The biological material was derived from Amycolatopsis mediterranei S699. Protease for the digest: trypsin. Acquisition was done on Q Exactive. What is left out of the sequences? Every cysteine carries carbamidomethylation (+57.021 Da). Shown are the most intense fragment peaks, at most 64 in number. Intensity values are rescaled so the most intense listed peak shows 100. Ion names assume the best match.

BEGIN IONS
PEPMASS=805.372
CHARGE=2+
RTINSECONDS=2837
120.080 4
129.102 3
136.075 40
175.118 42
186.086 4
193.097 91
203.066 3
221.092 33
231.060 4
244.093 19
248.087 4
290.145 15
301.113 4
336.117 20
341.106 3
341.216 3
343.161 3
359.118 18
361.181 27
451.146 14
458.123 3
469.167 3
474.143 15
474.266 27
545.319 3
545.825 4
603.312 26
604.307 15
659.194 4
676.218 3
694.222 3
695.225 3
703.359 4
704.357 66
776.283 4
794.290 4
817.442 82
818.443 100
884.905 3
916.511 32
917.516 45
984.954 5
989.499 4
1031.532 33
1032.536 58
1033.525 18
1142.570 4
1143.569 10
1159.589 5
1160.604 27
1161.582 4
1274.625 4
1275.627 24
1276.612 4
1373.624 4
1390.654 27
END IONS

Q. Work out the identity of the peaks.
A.
- 136.075: imm. Y
- 175.118: y1+
- 193.097: a2+
- 203.066: internal-DD-CO
- 221.092: b2+
- 231.060: internal-DD
- 244.093: internal-DQ
- 290.145: y2+
- 336.117: b3+
- 343.161: internal-QDV
- 359.118: internal-DDQ
- 361.181: y3+
- 451.146: b4+
- 474.143: internal-DDQD
- 474.266: y4+
- 603.312: y5+
- 676.218: b6-H2O+
- 694.222: b6+
- 704.357: y6+
- 776.283: b7-NH3+
- 817.442: y7+
- 916.511: y8+
- 1031.532: y9+
- 1142.570: y10-NH3+
- 1159.589: y10+
- 1274.625: y11+

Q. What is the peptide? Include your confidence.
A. {"GYDDQDVLTELADR": "99%"}

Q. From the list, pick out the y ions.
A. y1, y2, y3, y4, y5, y6, y7, y8, y9, y10 and y11.

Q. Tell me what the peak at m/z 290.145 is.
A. m/z 290.145 = y2+; the last 2 residues (DR), charge 1+.

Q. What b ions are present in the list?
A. b2, b3, b4 and b6.